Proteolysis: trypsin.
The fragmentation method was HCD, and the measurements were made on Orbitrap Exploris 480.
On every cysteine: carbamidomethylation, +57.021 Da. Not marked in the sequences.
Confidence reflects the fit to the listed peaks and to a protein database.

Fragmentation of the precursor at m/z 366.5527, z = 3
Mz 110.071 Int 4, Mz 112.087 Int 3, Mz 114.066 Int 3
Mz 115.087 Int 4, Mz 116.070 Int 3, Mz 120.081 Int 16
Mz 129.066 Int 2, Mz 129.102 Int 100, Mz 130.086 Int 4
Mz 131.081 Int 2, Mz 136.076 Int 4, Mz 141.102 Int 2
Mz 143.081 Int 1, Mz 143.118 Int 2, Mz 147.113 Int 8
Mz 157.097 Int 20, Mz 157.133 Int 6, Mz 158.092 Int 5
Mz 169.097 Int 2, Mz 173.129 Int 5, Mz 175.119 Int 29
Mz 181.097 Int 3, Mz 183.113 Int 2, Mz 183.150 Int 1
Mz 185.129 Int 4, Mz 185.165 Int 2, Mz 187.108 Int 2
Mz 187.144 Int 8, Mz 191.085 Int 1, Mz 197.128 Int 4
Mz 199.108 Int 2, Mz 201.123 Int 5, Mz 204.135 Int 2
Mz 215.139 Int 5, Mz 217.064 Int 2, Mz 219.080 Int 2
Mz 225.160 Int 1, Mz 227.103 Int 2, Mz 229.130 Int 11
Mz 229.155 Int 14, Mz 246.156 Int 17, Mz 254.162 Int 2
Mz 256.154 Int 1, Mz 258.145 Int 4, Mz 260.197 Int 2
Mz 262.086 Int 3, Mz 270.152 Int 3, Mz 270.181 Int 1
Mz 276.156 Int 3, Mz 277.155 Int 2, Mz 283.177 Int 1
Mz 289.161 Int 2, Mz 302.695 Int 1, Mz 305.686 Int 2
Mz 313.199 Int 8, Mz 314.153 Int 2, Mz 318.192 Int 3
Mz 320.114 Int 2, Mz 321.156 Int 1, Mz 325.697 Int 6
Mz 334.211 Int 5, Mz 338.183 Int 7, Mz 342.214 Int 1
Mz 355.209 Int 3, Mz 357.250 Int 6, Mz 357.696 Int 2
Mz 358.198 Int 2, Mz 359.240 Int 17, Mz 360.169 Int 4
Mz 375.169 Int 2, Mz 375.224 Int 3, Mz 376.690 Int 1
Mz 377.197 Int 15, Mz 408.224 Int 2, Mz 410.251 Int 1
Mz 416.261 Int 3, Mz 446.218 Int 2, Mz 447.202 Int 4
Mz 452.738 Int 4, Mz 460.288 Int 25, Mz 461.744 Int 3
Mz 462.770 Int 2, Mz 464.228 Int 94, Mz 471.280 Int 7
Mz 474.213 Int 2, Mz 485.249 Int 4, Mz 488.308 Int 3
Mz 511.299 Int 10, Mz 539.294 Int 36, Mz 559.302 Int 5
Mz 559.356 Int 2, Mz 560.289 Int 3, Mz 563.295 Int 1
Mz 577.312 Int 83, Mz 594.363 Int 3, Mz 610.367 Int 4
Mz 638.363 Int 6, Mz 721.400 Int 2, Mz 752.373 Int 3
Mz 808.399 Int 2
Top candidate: GVRPEVTLAR
Estimated confidence: 99%
Explained intensity: 41%
Measured neutral mass: 1096.636 Da
Residues whose order the peaks leave open: G1-V2
Fragment matches: 112.087 = Imm-R-NH3 | 129.102 = a2 | 157.097 = b2 | 158.092 = y1-NH3 | 175.119 = y1 | 229.130 = y2-NH3 | 246.156 = y2 | 270.152 = b5^2 | 313.199 = b3 | 342.214 = y3-NH3 | 359.240 = y3 | 410.251 = b4 | 460.288 = y4 | 462.770 = y8-NH3^2 | 471.280 = y8^2 | 511.299 = a5 | 539.294 = b5 | 559.356 = y5 | 610.367 = a6 | 638.363 = b6 | 721.400 = b7-H2O